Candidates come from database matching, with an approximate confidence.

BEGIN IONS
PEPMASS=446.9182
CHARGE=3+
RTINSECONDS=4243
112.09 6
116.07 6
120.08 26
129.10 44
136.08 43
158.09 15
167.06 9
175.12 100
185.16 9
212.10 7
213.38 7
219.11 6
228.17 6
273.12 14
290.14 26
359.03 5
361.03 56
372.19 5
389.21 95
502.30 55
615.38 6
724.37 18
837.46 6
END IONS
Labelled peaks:
175.12 → y1 +R
290.14 → y2 +D
389.21 → y3 +V
502.30 → y4 +L
615.38 → y5 +L
228.17 → b2 +VK
724.37 → b6
837.46 → b7 +L
158.09 → y1-NH3
273.12 → y2-NH3
372.19 → y3-NH3
219.11 → internal-AF
112.09 → imm. R-NH3
120.08 → imm. F
136.08 → imm. Y
Candidate peptides:
1. VKAFYDLLVDR, secure
Modified residues: none
Formula: C63H99N15O17
Theoretical neutral mass: 1337.7343 Da
Precursor mass error: -1.2 ppm
Backbone bonds with an ion: 6 of 10
Order not fixed by the main ion series: V1-K2, A3-D6

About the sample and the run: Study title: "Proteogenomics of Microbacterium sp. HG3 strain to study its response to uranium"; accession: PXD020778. The biological source of the sample is Microbacterium sp. Experimental condition: strain: HG3. Enzymatic digestion was performed using trypsin. The peptides were measured on Q Exactive HF.